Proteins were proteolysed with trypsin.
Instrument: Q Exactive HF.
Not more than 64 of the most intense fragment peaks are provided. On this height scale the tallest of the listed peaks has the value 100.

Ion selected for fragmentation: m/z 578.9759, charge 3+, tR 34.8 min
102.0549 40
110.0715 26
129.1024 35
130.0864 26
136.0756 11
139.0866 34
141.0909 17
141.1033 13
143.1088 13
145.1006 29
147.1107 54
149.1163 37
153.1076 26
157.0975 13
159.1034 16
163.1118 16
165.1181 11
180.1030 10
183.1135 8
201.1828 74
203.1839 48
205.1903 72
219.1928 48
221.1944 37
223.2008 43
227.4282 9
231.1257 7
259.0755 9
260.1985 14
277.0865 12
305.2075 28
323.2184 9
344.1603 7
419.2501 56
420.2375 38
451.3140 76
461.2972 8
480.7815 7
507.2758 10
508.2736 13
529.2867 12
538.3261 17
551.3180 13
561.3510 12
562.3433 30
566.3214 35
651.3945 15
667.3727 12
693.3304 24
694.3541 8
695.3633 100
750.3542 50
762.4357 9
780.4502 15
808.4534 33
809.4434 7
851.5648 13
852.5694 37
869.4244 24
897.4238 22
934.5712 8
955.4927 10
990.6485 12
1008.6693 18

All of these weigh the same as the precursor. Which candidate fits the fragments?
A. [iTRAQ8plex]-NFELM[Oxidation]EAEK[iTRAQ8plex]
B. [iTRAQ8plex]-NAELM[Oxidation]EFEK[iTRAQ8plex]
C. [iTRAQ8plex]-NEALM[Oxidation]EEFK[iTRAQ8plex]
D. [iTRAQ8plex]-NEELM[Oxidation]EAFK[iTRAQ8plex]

Option: A; peptide: [iTRAQ8plex]-NFELM[Oxidation]EAEK[iTRAQ8plex].

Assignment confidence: 99%
Assigned peaks:
695.3633  b3
451.3140  y1
419.2501  b1
102.0549  imm. E
566.3214  b2
808.4534  b4
562.3433  y2-H2O
538.3261  a2
651.3945  y3
780.4502  y4
667.3727  a3
955.4927  b5
762.4357  y4-H2O